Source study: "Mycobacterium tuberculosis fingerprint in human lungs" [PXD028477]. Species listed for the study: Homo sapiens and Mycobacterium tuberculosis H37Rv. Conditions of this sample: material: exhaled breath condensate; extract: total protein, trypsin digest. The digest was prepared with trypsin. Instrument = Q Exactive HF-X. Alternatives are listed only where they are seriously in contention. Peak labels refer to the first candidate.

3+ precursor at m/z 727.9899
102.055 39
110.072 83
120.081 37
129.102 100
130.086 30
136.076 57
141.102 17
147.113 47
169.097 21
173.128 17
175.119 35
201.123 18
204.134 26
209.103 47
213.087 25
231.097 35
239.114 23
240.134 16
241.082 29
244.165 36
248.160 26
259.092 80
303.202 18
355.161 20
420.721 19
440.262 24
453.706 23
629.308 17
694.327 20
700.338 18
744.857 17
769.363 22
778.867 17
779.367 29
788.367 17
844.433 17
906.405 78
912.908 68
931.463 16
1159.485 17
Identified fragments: {"y1+ +K": 147.113, "y2+ +T": 248.160, "y6+": 694.327, "y8+ +PD": 906.405, "y8++": 453.706, "y17++": 912.908, "b2+ +EE": 259.092, "y1-H2O+": 129.102, "y1-NH3+": 130.086, "b2-H2O+": 241.082, "b11-H2O+": 1159.485, "a1+": 102.055, "a2+": 231.097, "internal-PAA": 240.134, "internal-PAAD": 355.161}
Candidate peptides:
1. EEVPAADLSDQVPDTESETK, carrying a sodium ion in place of a proton (+21.982 Da) at an undetermined site	40%